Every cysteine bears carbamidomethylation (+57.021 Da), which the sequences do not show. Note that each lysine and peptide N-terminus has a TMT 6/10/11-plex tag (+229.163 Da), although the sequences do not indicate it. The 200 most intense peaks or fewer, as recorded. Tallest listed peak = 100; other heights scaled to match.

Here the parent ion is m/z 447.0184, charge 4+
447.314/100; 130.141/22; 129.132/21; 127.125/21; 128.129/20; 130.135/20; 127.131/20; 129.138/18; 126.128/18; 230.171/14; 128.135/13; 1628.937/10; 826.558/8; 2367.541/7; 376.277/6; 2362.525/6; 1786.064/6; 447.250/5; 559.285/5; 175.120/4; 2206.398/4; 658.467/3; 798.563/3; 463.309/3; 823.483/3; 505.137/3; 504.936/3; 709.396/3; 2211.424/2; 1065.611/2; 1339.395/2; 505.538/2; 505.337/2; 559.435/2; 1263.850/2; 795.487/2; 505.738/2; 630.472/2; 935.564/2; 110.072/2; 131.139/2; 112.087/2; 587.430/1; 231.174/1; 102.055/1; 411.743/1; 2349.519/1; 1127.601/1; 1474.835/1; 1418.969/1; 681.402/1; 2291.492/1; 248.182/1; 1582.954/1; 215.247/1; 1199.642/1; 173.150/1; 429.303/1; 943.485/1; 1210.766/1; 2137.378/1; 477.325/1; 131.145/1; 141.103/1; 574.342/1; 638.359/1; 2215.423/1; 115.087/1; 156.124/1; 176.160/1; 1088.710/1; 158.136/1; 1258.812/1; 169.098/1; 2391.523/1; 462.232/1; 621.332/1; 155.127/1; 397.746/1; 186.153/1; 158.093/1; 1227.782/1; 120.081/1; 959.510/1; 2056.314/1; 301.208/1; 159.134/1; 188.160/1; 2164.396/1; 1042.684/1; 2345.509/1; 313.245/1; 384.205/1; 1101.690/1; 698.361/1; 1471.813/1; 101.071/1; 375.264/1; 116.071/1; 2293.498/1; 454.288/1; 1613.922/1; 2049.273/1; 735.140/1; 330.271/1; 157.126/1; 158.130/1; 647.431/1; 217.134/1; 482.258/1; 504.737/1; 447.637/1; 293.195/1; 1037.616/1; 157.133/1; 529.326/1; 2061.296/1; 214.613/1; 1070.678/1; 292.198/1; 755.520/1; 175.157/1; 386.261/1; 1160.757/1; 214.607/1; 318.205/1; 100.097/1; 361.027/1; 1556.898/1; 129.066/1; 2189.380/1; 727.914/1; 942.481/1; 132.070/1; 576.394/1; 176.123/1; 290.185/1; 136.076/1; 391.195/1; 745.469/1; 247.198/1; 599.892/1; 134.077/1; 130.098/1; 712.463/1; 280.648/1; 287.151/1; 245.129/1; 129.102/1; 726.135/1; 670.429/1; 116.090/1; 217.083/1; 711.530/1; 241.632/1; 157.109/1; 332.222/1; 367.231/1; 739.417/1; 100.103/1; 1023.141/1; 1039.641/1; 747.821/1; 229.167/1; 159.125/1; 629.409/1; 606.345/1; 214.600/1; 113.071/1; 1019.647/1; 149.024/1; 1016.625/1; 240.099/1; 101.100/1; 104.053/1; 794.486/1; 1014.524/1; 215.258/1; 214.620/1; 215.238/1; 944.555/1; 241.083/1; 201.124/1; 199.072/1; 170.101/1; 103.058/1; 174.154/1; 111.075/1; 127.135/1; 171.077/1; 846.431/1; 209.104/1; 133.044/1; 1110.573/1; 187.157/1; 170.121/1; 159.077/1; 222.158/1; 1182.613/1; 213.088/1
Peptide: KAPAPFRPASER
Match confidence: confident
PTMs: only the fixed ones | Molecular formula: C75[13C]8H135N21[15N]2O20 | Mass error: -1.0 ppm | Backbone bonds with an ion: 9 of 11 | Protein's organism: Homo sapiens | Measured neutral mass: 1784.044 Da | Residues the ladder does not order: P5-F6, S10-E11
Ions assigned: 130.141 -> reporter; 129.132 -> reporter; 127.125 -> reporter; 128.129 -> reporter; 130.135 -> reporter; 127.131 -> reporter; 129.138 -> reporter; 126.128 -> reporter; 230.171 -> cleaved tag; 128.135 -> reporter; 826.558 -> b4; 559.285 -> y5; 175.120 -> y1; 658.467 -> b2; 798.563 -> a4; 559.435 -> a1; 630.472 -> a2; 131.139 -> reporter; 112.087 -> Imm-R-17; 587.430 -> b1; 231.174 -> cleaved tag 13C; 102.055 -> Imm-E; 1127.601 -> y10; 131.145 -> reporter; 462.232 -> y4; 158.093 -> y1-17; 120.081 -> Imm-F; 959.510 -> y8; 1042.684 -> a6; 698.361 -> y6-17; 1070.678 -> b6; 755.520 -> b3; 942.481 -> y8-17; 176.123 -> y1 13C; 391.195 -> y3; 157.109 -> y1-18; 103.058 -> Imm-E 13C; 127.135 -> reporter; 1110.573 -> y10-17

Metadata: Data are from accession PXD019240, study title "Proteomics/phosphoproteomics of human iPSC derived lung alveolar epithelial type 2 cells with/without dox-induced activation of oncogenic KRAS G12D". In terms of species, the sample is from Homo sapiens. Conditions of this sample: strain: iPSC line with NKX2-1 GFP and SFTPC tdTomato reporters; material: iPSC-derived alveolar epithelial type 2 cells; genotype: doxycycline-inducible KRAS G12D in AAVS1; extract: whole proteome; tmt mix: doxycycline vs vehicle. The digestion used trypsin. The instrument used was Q Exactive HF-X. Where isotope peaks gave a fragment's charge, it was converted to its singly charged m/z.